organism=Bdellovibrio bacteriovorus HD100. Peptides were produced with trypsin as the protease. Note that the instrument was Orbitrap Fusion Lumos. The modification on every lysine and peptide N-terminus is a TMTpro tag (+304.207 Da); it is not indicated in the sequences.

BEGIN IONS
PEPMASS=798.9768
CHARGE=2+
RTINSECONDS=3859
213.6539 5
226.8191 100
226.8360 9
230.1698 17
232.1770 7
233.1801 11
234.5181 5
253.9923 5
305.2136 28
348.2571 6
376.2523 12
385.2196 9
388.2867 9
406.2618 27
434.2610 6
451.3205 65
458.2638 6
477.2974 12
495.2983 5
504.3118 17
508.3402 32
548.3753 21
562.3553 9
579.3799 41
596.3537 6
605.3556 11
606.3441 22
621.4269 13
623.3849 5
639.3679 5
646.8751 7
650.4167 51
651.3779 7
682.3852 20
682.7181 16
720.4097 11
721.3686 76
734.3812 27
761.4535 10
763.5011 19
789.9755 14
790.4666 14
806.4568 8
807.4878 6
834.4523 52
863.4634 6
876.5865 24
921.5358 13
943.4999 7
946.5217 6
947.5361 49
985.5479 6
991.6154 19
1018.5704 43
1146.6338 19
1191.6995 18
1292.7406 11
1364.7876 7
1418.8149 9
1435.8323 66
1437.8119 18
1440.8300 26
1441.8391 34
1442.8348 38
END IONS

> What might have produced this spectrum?
TAEDLLAQK [0.99]

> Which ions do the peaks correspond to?
m/z 305.2136: intact tag
m/z 406.2618: b1+
m/z 451.3205: y1+
m/z 477.2974: b2+
m/z 562.3553: y2-NH3+
m/z 579.3799: y2+
m/z 596.3537: y8++
m/z 606.3441: b3+
m/z 650.4167: y3+
m/z 721.3686: b4+
m/z 763.5011: y4+
m/z 789.9755: parent-H2O++
m/z 790.4666: parent-NH3++
m/z 806.4568: a5+
m/z 834.4523: b5+
m/z 876.5865: y5+
m/z 947.5361: b6+
m/z 991.6154: y6+
m/z 1018.5704: b7+
m/z 1146.6338: b8+
m/z 1191.6995: y8+

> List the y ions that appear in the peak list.
y1, y2, y3, y4, y5, y6 and y8.

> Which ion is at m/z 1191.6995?
The identity of the m/z 1191.6995 peak is y8+: the last 8 residues (AEDLLAQK), charge 1+.

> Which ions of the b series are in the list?
b1, b2, b3, b4, b5, b6, b7 and b8.

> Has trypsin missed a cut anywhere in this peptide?
No, none.